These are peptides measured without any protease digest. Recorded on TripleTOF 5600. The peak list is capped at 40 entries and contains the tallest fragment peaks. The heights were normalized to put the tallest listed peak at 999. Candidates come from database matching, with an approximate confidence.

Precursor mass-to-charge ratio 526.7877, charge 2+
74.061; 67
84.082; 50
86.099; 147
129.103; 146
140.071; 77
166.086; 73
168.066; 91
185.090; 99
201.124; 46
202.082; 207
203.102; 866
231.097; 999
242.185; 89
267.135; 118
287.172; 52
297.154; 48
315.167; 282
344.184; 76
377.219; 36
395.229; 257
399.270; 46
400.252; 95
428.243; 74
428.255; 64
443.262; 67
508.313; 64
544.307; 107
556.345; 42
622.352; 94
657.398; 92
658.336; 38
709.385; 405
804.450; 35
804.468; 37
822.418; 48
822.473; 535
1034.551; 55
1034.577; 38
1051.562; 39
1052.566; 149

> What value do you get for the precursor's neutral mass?
Neutral mass = 2 × (m/z − 1.00728) = 1051.561 Da.

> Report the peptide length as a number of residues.
9 amino acid residues.

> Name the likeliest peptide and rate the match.
TETVKLNTF (good, 85%)

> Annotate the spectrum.
166.09 y1, 267.14 y2, 622.35 y5, 822.47 y7, 231.10 b2, 804.47 y7-H2O, 74.06 a1, 203.10 a2, 1052.57 prec, 201.12 internal TV, 242.19 internal KL, 84.08 immonium K-NH3, 86.10 immonium L/I

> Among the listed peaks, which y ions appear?
y1, y2, y5 and y7.

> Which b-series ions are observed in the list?
b2.

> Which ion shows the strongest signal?
Assignment for m/z 231.097: b2, i.e. the first 2 residues (TE), charge 1+.